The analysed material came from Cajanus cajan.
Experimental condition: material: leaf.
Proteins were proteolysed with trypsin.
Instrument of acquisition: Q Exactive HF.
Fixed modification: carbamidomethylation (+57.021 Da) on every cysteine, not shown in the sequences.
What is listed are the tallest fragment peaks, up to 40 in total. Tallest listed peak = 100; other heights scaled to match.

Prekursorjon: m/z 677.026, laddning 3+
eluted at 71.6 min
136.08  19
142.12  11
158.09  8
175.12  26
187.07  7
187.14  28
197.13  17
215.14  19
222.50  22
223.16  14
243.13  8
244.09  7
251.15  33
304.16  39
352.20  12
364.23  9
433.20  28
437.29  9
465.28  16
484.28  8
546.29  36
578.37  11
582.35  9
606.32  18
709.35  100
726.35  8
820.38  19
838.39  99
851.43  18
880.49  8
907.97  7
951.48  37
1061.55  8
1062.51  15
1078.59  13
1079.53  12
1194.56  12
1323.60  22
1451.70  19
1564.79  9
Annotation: 709.35 is y5 | 838.39 is y6 | 304.16 is y2 | 951.48 is y7 | 546.29 is y4 | 251.15 is int(LH) | 433.20 is y3 | 187.14 is a2 | 175.12 is y1 | 1323.60 is y10 | 1451.70 is y11 | 136.08 is Imm-Y | 820.38 is y6-H2O | 215.14 is b2 | 851.43 is y13(2+) | 197.13 is b2-H2O | 465.28 is b4 | 1062.51 is y8-NH3 | 223.16 is int(LH-CO) | 1078.59 is b9 | 352.20 is int(TLH) | 1079.53 is y8 | 1194.56 is y9 | 578.37 is b5 | 1564.79 is y12 | 364.23 is int(LHL) | 437.29 is a4 | 1061.55 is b9-NH3 | 243.13 is int(LE) | 726.35 is y11(2+) | 158.09 is y1-NH3 | 244.09 is int(DQ) | 907.97 is y14(2+)
Putative peptide: ITLHLKEDQLEYLEER, confident
Mods: none
Molecular formula: C90H145N23O30
Theoretical neutral mass: 2028.0528 Da
Cleavages seen: 14 of 15
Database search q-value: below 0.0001
Protein's organism: Cajanus cajan
Measured neutral mass: 2028.056 Da
Order not fixed by the main ion series: I1-T2